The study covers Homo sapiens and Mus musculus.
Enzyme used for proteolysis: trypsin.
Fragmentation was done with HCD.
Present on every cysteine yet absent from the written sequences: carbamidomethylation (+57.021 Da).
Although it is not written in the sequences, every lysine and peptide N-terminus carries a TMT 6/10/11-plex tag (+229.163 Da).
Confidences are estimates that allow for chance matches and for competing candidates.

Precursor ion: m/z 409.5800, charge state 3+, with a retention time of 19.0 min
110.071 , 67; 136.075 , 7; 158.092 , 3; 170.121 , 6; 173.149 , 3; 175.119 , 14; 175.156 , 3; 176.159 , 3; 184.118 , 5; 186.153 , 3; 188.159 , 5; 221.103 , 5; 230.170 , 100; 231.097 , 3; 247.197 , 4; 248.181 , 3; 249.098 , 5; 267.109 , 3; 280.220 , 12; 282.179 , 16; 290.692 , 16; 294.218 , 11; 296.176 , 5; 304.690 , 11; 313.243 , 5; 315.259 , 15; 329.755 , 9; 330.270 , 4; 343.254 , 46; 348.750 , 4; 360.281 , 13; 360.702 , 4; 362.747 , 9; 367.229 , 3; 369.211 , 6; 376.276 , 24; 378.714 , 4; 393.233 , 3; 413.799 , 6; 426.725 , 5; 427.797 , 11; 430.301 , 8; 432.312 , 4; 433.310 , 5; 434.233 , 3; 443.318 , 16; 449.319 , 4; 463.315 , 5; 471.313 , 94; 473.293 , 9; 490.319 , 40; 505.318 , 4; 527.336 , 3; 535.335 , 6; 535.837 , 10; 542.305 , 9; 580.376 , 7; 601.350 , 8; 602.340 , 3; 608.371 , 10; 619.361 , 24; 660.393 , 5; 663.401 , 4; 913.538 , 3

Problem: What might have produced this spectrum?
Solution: IHGAENK (confidence 85%)

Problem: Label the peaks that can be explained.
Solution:
376.276 y1
490.319 y2
619.361 y3
343.254 b1
608.371 b4
304.690 b4^2+
369.211 b5^2+
473.293 y2-NH3
601.350 y3-H2O
602.340 y3-NH3
434.233 y6-NH3^2+
315.259 a1
580.376 a4
110.071 immonium H
230.170 intact tag